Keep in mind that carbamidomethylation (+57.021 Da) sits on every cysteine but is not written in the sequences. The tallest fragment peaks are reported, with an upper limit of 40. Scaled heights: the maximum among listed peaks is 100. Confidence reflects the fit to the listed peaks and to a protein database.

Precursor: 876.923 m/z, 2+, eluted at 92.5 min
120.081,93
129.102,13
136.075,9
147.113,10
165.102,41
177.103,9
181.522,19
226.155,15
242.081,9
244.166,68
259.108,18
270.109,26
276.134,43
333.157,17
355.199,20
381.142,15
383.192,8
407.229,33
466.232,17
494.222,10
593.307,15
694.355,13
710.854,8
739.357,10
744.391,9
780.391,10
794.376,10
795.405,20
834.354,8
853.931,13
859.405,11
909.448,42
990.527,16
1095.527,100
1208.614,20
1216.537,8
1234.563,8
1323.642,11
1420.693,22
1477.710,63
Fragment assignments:
- 147.113: y1 +K
- 244.166: y2 +P
- 407.229: y3 +Y
- 593.307: y4 +W
- 694.355: y5 +T
- 795.405: y6 +T
- 909.448: y7 +N
- 1095.527: y8 +W
- 1208.614: y9 +I
- 1323.642: y10 +D
- 1420.693: y11 +P
- 710.854: y11²⁺
- 1477.710: y12 +G
- 739.357: y12²⁺
- 276.134: b2 +FQ
- 333.157: b3 +G
- 129.102: y1-H2O
- 226.155: y2-H2O
- 794.376: y13-H2O²⁺
- 259.108: b2-NH3
- 270.109: internal GPD
- 383.192: internal GPDI
- 120.081: immonium F
- 136.075: immonium Y
Assignment: FQGPDIWNTTWYPK [confident]
Modified residues: none; Elemental formula: C85H113N19O22; Intensity explained: 76%; Bond coverage: 12 of 13; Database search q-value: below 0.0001; Protein match: Large ribosomal subunit protein uL13c (KIW84_044098, A0A9D4XGX6); Order not shown by the fragments: F1-Q2

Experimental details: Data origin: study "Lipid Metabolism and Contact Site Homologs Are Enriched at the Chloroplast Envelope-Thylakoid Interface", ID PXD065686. Taxon: Lathyrus oleraceus. Sample conditions: material: chloroplast membrane fraction; extract: sucrose gradient membrane fraction, in-gel tryptic digest. enzyme=trypsin. Measurements were performed with Orbitrap Eclipse as the instrument.